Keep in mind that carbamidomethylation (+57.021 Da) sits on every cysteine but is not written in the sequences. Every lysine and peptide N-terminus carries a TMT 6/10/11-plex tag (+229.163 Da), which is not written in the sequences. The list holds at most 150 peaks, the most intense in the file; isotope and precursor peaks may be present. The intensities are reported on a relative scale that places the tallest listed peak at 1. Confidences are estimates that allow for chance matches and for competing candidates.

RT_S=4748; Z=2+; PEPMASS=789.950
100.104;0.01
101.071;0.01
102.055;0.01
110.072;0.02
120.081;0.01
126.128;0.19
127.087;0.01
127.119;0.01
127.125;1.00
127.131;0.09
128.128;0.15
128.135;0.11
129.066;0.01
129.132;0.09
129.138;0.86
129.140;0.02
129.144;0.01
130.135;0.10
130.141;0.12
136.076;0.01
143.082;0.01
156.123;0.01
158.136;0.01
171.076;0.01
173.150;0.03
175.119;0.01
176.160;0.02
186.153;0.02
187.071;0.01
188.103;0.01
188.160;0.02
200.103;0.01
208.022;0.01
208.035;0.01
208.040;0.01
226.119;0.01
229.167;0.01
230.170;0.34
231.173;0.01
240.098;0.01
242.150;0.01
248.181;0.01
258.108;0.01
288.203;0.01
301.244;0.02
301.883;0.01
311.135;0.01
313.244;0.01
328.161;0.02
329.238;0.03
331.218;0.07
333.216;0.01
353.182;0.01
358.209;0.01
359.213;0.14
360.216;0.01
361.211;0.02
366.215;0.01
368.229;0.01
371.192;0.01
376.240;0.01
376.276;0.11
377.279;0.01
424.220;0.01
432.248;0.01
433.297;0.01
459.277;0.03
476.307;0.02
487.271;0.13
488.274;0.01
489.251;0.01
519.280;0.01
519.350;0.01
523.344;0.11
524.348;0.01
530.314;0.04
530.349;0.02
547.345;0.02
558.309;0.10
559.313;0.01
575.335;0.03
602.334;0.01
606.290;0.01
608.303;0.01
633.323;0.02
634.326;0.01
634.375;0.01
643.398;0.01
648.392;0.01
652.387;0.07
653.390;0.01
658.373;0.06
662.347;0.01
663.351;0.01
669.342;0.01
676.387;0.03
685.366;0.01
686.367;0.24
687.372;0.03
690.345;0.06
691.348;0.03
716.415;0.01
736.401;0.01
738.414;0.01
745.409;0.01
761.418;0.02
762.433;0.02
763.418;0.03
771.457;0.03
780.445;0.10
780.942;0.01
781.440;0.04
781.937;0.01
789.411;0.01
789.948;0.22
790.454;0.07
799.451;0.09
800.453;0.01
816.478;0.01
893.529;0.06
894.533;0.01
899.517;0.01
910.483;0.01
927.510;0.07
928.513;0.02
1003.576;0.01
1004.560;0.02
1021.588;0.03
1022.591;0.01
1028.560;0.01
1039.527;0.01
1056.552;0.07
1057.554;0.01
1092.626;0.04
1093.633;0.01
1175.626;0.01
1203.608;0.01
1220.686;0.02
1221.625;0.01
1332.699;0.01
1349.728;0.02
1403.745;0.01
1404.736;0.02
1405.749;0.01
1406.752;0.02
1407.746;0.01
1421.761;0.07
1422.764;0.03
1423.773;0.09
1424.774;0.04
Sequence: EQAQIQEFK - 0.99
Modifications: only the fixed ones
Monoisotopic mass: 1577.8819 Da
Share of listed intensity explained: 82%
Backbone bonds with an ion: 8 of 8
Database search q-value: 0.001
Protein: Myosin regulatory light chain 2, atrial isoform (Myl7, Q9QVP4)
Protein positions: 30-38
Organism: Mus musculus
Observed mass: 1577.885 Da
Residues the ladder does not order: none
Annotation:
- 376.276: y1
- 523.344: y2
- 652.387: y3
- 780.445: y4
- 893.529: y5
- 1021.588: y6
- 1092.626: y7
- 1220.686: y8
- 359.213: b1
- 487.271: b2
- 558.309: b3
- 686.367: b4
- 799.451: b5
- 927.510: b6
- 1056.552: b7
- 634.375: y3-H2O
- 762.433: y4-H2O
- 763.418: y4-NH3
- 1003.576: y6-H2O
- 1004.560: y6-NH3
- 602.334: y8-NH3++
- 669.342: b4-NH3
- 910.483: b6-NH3
- 1039.527: b7-NH3
- 331.218: a1
- 459.277: a2
- 530.314: a3
- 658.373: a4
- 771.457: a5
- 899.517: a6
- 1028.560: a7
- 789.948: p++
- 200.103: QA internal
- 240.098: QE-H2O internal
- 242.150: QI internal
- 258.108: QE internal
- 328.161: QAQ internal
- 353.182: IQE-H2O internal
- 371.192: IQE internal
- 101.071: Q immonium
- 102.055: E immonium
- 120.081: F immonium
- 230.170: whole tag
- 126.128: reporter
- 127.119: reporter
- 127.125: reporter
- 127.131: reporter
- 128.128: reporter
- 128.135: reporter
- 129.132: reporter
- 129.138: reporter
- 129.140: reporter
- 129.144: reporter
- 130.135: reporter
- 130.141: reporter
- 231.173: whole tag isotope
- 360.216: b1 isotope
- 377.279: y1 isotope
- 488.274: b2 isotope
- 524.348: y2 isotope
- 559.313: b3 isotope
- 653.390: y3 isotope
- 687.372: b4 isotope
- 790.454: p++ isotope
- 800.453: b5 isotope
- 894.533: y5 isotope
- 928.513: b6 isotope
- 1022.591: y6 isotope
- 1057.554: b7 isotope
- 1093.633: y7 isotope

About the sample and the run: Derived from Mus musculus. Sample conditions: material: heart; mixed conditions: sexes and strains or genotypes in one TMT set; fraction: 3. For digestion, trypsin was used. Mass spectrometer: Q Exactive HF. Fragmentation method: HCD.